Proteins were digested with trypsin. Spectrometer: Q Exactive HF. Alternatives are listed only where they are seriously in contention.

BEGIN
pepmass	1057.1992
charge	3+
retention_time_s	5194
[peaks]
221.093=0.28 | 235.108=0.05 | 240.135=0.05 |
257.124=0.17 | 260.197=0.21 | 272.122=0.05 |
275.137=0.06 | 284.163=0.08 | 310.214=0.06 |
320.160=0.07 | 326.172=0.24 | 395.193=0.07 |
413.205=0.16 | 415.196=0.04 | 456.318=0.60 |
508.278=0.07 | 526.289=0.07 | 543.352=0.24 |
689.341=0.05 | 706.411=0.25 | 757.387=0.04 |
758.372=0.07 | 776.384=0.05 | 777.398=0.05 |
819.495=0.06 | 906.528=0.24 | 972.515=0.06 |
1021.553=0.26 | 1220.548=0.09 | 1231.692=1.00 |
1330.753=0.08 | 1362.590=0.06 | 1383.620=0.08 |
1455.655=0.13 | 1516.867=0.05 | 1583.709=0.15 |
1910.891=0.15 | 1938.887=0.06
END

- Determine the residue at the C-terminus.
  K, lysine.

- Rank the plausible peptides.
  1. GYVSATQNRNEYAEAGQVPIDSIYSPVLK (prob. 99%)

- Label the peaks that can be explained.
  221.093 → b2
235.108 → internal YA
257.124 → internal AGQ
260.197 → y2
272.122 → internal AEA
310.214 → internal VPI
320.160 → b3
326.172 → internal PID
413.205 → internal PIDS
415.196 → internal ATQN
456.318 → y4
526.289 → internal PIDSI
543.352 → y5
706.411 → y6
819.495 → y7
906.528 → y8
1021.553 → y9
1220.548 → b11
1231.692 → y11
1330.753 → y12
1383.620 → b12
1583.709 → b14
1910.891 → a18
1938.887 → b18